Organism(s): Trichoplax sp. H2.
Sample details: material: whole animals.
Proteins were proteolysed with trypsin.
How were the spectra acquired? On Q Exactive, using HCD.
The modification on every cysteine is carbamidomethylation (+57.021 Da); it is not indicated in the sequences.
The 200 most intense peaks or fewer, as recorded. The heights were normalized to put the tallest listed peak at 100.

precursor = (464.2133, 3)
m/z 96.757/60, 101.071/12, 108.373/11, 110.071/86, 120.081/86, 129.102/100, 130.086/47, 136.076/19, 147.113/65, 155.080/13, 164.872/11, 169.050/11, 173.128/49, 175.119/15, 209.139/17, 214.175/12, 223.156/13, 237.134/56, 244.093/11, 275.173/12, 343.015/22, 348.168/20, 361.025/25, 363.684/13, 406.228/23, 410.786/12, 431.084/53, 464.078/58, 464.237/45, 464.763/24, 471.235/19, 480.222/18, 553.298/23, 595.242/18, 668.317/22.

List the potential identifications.
HVENDQDFSTAK
Estimated confidence: firm, 99%

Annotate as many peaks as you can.
ion	m/z
immonium Q	101.071
immonium H	110.071
immonium F	120.081
y1-H2O	129.102
y1-NH3	130.086
y1	147.113
a2	209.139
b2	237.134
int(EN)	244.093
b3-H2O	348.168
y4	406.228
b4	480.222
y5	553.298
b5	595.242
y6	668.317

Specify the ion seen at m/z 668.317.
The m/z 668.317 peak is y6, meaning the last 6 residues (DFSTAK), charge 1+.

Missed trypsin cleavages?
No.

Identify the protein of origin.
Proteasome inhibitor PI31 subunit (TRIADDRAFT_58401, B3S203, Trichoplax adhaerens), residues 111 to 122.

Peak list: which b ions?
b2, b4 and b5.